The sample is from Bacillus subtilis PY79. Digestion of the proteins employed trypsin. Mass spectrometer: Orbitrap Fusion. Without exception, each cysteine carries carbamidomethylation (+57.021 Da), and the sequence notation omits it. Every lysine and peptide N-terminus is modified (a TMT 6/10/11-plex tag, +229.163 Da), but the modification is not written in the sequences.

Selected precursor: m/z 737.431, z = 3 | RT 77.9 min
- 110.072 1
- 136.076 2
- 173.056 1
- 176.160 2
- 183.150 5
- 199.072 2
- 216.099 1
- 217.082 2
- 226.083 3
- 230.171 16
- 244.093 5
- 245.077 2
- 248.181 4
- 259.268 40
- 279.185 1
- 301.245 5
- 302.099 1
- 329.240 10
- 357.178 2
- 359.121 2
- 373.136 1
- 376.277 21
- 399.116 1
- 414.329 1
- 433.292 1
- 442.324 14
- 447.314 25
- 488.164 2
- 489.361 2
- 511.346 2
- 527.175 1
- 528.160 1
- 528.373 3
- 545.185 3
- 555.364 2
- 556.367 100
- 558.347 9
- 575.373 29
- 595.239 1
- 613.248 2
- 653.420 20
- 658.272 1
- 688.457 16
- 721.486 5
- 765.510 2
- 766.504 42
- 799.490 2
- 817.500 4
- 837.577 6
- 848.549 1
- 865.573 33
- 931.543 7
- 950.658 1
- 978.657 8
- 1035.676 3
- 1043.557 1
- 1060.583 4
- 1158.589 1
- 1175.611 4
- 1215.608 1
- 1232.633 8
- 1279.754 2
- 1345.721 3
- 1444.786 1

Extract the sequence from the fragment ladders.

The precursor's neutral mass is 2209.271 Da, given m/z 737.431 and charge 3+.

y series from the C-terminal end, starting value H2O + H+ (19.018):
y1 376.277: +357.259 = K(+229.16)
y2 447.314: +71.037 = A
y3 575.373: +128.059 = Q
y4 688.457: +113.084 = L/I
y5 817.500: +129.043 = E
y6 931.543: +114.043 = N
y7 1060.583: +129.040 = E
y8 1175.611: +115.028 = maybe D
y9 1232.633: +57.022 = G
y10 1345.721: +113.088 = L/I
y11 1444.786: +99.065 = V
From: last y ion; to: whole peptide (MH+); difference: 765.49 = residues not identified by this step

b ladder as read from the N-terminus, with a proton (1.007) as the base:
b1 329.240: +328.233 = V with the terminal +229.16
b2 442.324: +113.084 = L/I
b3 556.367: +114.043 = N
b4 653.420: +97.053 = P
b5 766.504: +113.084 = L/I
b6 865.573: +99.069 = V
b7 978.657: +113.084 = L/I
b8 1035.676: +57.019 = G
b10 1279.754: +244.078 = a gap that fits D + E, or M(+15.99) + P (order open)

What the steps support is VLNPLVLG{115.028}ENELQAK; they leave the rest open. Each L may be isoleucine.

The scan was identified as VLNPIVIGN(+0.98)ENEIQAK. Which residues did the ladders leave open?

115.028 Da is N(+0.98), whose residues add up to 115.027.
Whole peptide: calculated 2209.272 Da, measured 2209.271.

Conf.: 0.98
Peak annotations: 173.056 int(GN(+0.98)) | 216.099 int(EN-CO) | 217.082 int(N(+0.98)E-CO) | 226.083 int(EN-H2O) | 230.171 whole tag | 244.093 int(EN) | 245.077 int(N(+0.98)E) | 301.245 a1 | 302.099 int(GN(+0.98)E) | 329.240 b1 | 357.178 int(NEI) | 359.121 int(N(+0.98)EN) | 373.136 int(ENE) | 376.277 y1 | 414.329 a2 | 442.324 b2 | 447.314 y2 | 488.164 int(N(+0.98)ENE) | 528.373 a3 | 556.367 b3 | 558.347 y3-NH3 | 575.373 y3 | 653.420 b4 | 688.457 y4 | 766.504 b5 | 799.490 y5-H2O | 817.500 y5 | 837.577 a6 | 848.549 b6-NH3 | 865.573 b6 | 931.543 y6 | 950.658 a7 | 978.657 b7 | 1035.676 b8 | 1043.557 y7-NH3 | 1060.583 y7 | 1158.589 y8-NH3 | 1175.611 y8 | 1215.608 y9-NH3 | 1232.633 y9 | 1279.754 b10 | 1345.721 y10 | 1444.786 y11